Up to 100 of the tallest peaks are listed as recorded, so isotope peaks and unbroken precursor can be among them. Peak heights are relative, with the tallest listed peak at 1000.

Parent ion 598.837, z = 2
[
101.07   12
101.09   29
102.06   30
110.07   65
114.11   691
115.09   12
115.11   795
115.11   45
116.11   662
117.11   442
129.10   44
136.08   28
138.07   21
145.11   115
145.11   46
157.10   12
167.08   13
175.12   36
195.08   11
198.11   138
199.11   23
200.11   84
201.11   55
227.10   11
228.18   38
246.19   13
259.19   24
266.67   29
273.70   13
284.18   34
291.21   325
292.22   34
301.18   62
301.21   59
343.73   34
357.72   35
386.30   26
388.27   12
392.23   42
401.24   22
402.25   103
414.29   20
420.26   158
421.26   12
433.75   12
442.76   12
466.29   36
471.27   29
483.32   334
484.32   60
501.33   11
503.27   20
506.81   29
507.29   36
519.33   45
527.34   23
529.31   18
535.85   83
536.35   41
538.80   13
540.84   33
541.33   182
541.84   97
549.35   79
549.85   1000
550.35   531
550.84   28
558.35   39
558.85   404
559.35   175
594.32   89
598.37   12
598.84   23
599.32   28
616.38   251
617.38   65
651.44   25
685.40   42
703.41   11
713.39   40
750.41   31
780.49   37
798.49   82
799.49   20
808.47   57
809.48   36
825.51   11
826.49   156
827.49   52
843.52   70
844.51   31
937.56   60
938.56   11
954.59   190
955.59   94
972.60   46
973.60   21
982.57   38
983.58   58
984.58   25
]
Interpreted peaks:
549.85	prec-H3PO4^2+
115.11	reporter
114.11	reporter
116.11	reporter
550.35	prec-H3PO4^2+ M+1
117.11	reporter
483.32	b3-H3PO4
291.21	y1
616.38	y4
420.26	y2
145.11	whole tag
402.25	y2-H2O
798.49	y6-H3PO4
617.38	y4 M+1
484.32	b3-H3PO4 M+1
301.21	b1
808.47	b6-H3PO4
519.33	y3
115.11	reporter
685.40	y5-H3PO4
809.48	b6-H3PO4 M+1
292.22	y1 M+1
102.06	E immonium
386.30	a2
598.84	prec^2+
414.29	b2
799.49	y6-H3PO4 M+1
421.26	y2 M+1
598.37	y4-H2O
Best candidate: (+144.10)-RLS(+79.97)PVEK(+144.10)
Probability: 99%
Modified residues: an iTRAQ 4-plex tag on the N-terminus, phosphorylation on S3 and an iTRAQ 4-plex tag on K7
Elemental formula: C44[13C]6H90N13[15N]2O16P
Monoisotopic mass: 1195.6570 Da
Backbone bonds with an ion: 6 of 6
Source protein: Transcription factor ETV6 (Etv6, P97360)
Protein positions: 213-219
Protein's organism: Mus musculus
Order not shown by the fragments: none

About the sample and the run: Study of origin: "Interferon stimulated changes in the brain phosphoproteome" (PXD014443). Sample species: Mus musculus. Conditions of this sample: material: primary astrocytes; extract: singly phosphorylated peptides; fraction: 2. Protein digestion was performed with trypsin. The data come from Q Exactive.